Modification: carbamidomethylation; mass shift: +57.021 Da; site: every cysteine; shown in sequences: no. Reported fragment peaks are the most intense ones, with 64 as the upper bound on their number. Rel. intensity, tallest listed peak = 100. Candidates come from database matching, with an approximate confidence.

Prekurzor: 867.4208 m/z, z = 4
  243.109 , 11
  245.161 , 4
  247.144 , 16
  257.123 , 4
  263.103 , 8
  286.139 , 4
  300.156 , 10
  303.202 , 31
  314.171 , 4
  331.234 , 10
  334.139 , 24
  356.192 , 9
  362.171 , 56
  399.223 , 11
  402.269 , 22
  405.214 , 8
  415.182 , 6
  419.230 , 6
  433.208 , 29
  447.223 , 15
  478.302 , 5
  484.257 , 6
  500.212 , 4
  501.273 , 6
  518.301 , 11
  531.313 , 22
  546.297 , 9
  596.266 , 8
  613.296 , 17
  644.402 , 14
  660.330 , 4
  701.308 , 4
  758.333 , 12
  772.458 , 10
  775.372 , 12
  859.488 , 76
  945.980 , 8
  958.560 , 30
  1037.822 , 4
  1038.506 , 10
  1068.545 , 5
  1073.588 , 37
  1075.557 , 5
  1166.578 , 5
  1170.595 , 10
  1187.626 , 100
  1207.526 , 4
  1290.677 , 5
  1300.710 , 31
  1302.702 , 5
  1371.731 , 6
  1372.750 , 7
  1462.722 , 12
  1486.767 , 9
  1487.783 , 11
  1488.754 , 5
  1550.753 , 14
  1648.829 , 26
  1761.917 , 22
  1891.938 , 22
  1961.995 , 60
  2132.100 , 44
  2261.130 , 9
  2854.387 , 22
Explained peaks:
331.234 y3
478.302 y4
1290.677 y11
1462.722 y13
1648.829 y15
1761.917 y16
945.980 y17++
1961.995 y18
2132.100 y20
2854.387 y27
1037.822 y30+++
356.192 b3
484.257 b5
613.296 b6
1207.526 b12
501.273 y9-H2O++
596.266 b6-NH3
257.123 internal QGA
300.156 internal AEV
314.171 internal IAE
415.182 internal DAEV
Sequence: INQGAEPSETSAQGIAEIVSGDRDAEVNQFLAK with a sodium ion in place of a proton (+21.982 Da) (unlocalised)
P(correct): 40%
Neutral mass: 3465.654 Da

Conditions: The sample was obtained from Verticillium dahliae JR2. The digestion used trypsin. Instrument: Q Exactive HF. These are deconvoluted peaks, so an ion of higher charge, the precursor included, can appear at its 1+ m/z.